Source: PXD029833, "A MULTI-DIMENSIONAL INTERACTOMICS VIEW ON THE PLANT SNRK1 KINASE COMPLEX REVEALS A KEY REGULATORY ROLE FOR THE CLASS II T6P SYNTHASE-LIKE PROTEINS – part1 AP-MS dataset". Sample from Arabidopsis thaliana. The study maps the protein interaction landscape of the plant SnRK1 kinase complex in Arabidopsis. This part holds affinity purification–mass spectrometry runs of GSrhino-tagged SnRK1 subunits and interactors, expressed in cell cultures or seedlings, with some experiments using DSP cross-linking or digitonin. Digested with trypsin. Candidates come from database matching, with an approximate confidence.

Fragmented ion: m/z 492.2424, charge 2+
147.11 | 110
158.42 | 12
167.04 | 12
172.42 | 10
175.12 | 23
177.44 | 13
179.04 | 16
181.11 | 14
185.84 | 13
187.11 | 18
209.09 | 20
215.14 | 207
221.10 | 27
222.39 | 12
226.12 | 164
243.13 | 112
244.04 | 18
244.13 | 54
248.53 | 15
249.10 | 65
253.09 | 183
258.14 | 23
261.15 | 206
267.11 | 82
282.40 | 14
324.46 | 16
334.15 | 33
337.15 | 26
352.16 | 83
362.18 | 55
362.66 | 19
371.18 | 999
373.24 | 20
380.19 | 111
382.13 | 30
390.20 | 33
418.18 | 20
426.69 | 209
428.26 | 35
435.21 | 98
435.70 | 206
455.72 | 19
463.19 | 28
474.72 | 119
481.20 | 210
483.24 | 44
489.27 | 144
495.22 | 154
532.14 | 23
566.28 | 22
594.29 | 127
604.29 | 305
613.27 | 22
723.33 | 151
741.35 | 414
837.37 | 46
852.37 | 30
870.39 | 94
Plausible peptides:
  LEHDVENK [0.99]
Formula: C41H66N12O16; Calculated mass: 982.4720 Da; Mass error: -1.8 ppm; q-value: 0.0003; Order taken from the database: none
Peak assignments: y6 2+ 371.18, y6 741.35, y5 604.29, internal EHDV 481.20, y7-H2O 2+ 426.69, a2 215.14, y2 261.15, y7 2+ 435.70, internal HD 253.09, b4 495.22, b6 723.33, y4 489.27, b5 594.29, b2 243.13, b3 380.19, y1 147.11, y7 870.39, internal HDV 352.16, internal EH 267.11, internal EH-H2O 249.10, y2-NH3 244.13, b7 837.37, p-H2O 2+ 483.24, y3 390.20, internal EHD 382.13, y7-H2O 852.37